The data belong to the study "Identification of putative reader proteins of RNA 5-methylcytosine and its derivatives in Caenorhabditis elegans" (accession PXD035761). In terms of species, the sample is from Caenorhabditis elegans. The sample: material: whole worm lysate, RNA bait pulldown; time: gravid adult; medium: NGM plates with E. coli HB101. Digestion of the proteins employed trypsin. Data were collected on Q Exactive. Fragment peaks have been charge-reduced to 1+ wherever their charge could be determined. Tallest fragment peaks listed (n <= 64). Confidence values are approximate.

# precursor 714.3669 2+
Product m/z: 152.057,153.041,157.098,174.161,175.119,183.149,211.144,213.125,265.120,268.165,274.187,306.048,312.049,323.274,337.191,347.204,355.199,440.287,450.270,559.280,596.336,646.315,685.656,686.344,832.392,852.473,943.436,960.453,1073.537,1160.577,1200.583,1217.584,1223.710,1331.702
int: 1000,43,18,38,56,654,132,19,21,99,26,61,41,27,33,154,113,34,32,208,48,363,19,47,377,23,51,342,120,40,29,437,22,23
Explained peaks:
mz,ion
175.119,y1
347.204,y3
559.280,y5
646.315,y6
832.392,y7
960.453,y8
1073.537,y9
1160.577,y10
1217.584,y11
211.144,b2
268.165,b3
355.199,b4
596.336,b6
943.436,y8-NH3
337.191,b4-H2O
450.270,b5-H2O
183.149,a2
Match: PIGSLQWSPDATR (secure, 99%)
Mods: none
Theoretical neutral mass: 1426.7205 Da
Error: -0.9 ppm
Intensity explained: 69%
Protein match: Periodic tryptophan protein 2 homolog (F55F8.3, P91341)
Taxon: Caenorhabditis elegans
Precursor neutral mass: 1426.719 Da